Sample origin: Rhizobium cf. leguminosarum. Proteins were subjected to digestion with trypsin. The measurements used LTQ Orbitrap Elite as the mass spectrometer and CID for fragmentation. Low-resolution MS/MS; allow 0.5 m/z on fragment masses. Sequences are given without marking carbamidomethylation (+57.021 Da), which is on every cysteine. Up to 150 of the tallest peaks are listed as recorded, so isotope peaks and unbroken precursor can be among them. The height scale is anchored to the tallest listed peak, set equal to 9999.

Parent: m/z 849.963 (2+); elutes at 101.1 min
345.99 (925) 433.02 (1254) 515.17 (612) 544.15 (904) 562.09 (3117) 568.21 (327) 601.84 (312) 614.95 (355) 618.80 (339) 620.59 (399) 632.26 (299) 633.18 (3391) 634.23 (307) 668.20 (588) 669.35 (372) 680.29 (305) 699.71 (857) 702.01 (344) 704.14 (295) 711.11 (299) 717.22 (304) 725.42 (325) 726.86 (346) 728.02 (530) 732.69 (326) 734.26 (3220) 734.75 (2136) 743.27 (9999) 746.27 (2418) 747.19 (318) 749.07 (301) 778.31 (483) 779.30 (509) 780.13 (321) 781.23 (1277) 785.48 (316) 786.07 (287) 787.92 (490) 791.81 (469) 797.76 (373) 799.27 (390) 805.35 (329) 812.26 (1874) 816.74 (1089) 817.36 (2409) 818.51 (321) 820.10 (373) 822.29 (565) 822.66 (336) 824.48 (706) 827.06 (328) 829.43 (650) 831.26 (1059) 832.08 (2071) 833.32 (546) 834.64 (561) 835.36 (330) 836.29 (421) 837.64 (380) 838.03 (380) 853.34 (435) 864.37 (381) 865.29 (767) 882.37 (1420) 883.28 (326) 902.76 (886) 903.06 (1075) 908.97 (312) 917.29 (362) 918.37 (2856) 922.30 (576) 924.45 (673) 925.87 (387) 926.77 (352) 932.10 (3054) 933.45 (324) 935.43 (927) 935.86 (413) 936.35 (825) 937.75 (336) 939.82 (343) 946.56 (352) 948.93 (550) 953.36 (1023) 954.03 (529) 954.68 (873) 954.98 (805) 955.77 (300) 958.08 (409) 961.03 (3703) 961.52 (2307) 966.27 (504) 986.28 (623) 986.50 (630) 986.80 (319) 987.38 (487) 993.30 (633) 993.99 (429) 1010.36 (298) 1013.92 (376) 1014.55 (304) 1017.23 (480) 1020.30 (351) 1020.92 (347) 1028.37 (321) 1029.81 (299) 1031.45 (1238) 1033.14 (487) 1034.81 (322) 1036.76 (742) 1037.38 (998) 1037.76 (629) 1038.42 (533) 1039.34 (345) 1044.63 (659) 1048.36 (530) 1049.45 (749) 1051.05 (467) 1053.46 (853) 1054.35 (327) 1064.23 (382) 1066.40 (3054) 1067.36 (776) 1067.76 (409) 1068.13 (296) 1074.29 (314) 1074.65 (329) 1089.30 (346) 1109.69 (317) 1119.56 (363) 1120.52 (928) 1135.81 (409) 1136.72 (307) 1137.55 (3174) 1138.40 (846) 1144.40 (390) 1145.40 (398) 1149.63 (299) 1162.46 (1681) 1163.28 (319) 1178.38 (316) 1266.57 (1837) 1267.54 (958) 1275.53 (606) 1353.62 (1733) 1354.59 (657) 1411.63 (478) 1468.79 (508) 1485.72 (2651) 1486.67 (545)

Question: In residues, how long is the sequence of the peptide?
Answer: Residue count: 16.

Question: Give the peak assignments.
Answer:
- y3+, 345.99
- y4+, 433.02
- y5-H2O+, 544.15
- y5+, 562.09
- y6+, 633.18
- y6+ M+1, 634.23
- b6+, 668.20
- y14-H2O++, 734.26
- y14++, 743.27
- y7+, 746.27
- y7+ M+1, 747.19
- b7+, 781.23
- y8-H2O+, 799.27
- y8+, 817.36
- y8+ M+1, 818.51
- b8-H2O+, 864.37
- b8+, 882.37
- b8+ M+1, 883.28
- y9+, 918.37
- b9-H2O+, 935.43
- b9+, 953.36
- y10+, 1031.45
- b10-NH3+, 1049.45
- b10+, 1066.40
- b10+ M+1, 1067.36
- b11-H2O+, 1119.56
- b11-NH3+, 1120.52
- b11+, 1137.55
- b11+ M+1, 1138.40
- y11-NH3+, 1145.40
- y11+, 1162.46
- y11+ M+1, 1163.28
- b12+, 1266.57
- b12+ M+1, 1267.54
- y12+, 1275.53
- b13+, 1353.62
- b13+ M+1, 1354.59
- y14+, 1485.72
- y14+ M+1, 1486.67

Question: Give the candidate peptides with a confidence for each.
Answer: NVPIIMLTALAESGNR
Confidence: confident